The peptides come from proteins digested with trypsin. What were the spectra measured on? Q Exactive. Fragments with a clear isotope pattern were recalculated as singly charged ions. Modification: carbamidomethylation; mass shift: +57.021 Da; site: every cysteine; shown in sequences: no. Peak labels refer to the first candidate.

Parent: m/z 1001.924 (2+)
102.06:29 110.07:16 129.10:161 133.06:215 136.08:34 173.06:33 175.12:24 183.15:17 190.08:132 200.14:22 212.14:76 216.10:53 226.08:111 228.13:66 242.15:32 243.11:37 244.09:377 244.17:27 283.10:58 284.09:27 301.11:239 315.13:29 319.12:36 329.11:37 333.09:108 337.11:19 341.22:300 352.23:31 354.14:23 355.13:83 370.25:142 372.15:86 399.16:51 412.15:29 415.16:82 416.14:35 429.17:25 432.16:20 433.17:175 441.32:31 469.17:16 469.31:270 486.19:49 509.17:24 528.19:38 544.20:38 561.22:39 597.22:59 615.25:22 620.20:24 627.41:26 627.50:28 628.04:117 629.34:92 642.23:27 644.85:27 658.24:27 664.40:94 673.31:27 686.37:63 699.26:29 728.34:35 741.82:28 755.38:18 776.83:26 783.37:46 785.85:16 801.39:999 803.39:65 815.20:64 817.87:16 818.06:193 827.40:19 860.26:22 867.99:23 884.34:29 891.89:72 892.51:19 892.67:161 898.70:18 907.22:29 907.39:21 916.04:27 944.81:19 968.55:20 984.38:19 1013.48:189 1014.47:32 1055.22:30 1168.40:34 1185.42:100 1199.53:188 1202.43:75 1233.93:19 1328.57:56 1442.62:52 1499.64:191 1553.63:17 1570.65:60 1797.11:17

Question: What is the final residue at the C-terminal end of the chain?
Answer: Asparagine, written N.

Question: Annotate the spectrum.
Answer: y1 at 133.06 | y2 at 190.08 | y3 at 319.12 | y4 at 433.17 | y6 at 561.22 | b3 at 370.25 | b4 at 469.31 | b5 at 629.34 | b6 at 686.37 | b7 at 801.39 | b9 at 1013.48 | b11 at 1199.53 | b12 at 1328.57 | b13 at 1442.62 | b14 at 1499.64 | b15++ at 785.85 | b17++ at 907.39 | y2-NH3 at 173.06 | y3-H2O at 301.11 | y4-H2O at 415.16 | y4-NH3 at 416.14 | y5-H2O at 486.19 | y6-NH3 at 544.20 | y7-NH3 at 658.24 | y12-NH3 at 1185.42 | b3-H2O at 352.23 | b7-H2O at 783.37 | b14-NH3++ at 741.82 | b15-NH3 at 1553.63 | b15-H2O++ at 776.83 | a4 at 441.32 | internal QV-CO at 200.14 | internal EN-CO at 216.10 | internal EN-H2O at 226.08 | internal QV at 228.13 | internal LQ at 242.15 | internal NGA at 243.11 | internal EN at 244.09 | internal ANE at 315.13 | internal CGD at 333.09 | internal LQV at 341.22 | internal ENGA at 372.15 | internal VCGD at 432.16 | internal PDGEE at 528.19 | Imm-E at 102.06

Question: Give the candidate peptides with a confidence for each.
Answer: KLQVCGDPDGEENGANEGN 99%